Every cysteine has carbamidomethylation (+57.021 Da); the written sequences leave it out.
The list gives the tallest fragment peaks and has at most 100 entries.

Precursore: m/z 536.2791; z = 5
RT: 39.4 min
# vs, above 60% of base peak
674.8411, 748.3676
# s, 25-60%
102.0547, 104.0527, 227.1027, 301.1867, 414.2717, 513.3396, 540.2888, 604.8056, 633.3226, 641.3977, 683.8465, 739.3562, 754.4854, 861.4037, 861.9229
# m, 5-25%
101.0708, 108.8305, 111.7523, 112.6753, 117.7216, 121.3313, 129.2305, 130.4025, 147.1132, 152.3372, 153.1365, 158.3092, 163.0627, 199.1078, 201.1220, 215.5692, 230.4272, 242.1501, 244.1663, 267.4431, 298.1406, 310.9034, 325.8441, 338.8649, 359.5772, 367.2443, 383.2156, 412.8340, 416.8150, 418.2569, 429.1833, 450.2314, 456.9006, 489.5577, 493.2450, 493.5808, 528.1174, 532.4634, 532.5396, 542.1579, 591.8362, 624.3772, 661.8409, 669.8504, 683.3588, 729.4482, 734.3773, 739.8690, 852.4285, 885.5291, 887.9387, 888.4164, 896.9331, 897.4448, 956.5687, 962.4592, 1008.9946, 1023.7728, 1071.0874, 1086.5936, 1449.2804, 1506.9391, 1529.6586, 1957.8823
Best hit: SGRARVHVSEEGTEPEAMLQVLGPK
Estimated probability: 99%
PTMs: none
Theoretical neutral mass: 2676.3653 Da
Explained intensity: 67%
Protein: Gelsolin (GSN, P06396)
Protein positions: 253-277
Taxon: Homo sapiens
Precursor neutral mass: 2676.359 Da
Assignments: 101.07 is imm(Q) | 102.05 is imm(E) | 104.05 is imm(M) | 147.11 is y(1)+ | 199.11 is internal-EP-CO | 227.10 is internal-EP | 242.15 is internal-LQ | 244.17 is y(2)+ | 298.14 is internal-PEA | 301.19 is y(3)+ | 414.27 is y(4)+ | 429.18 is internal-PEAM | 513.34 is y(5)+ | 540.29 is b(10)++ | 591.84 is y(11)++ | 604.81 is b(11)++ | 624.38 is y(6)-NH3+ | 633.32 is b(12)++ | 641.40 is y(6)+ | 674.84 is b(13)-H2O++ | 683.85 is b(13)++ | 739.36 is b(14)-H2O++ | 748.37 is b(14)++ | 754.49 is y(7)+ | 861.40 is b(16)++ | 885.53 is y(8)+ | 887.94 is b(17)-H2O++ | 888.42 is b(17)-NH3++ | 896.93 is b(17)++ | 956.57 is y(9)+ | 962.46 is b(18)++

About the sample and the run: The sample originates from Homo sapiens. Digestion was done with trypsin. Fragmentation technique: HCD.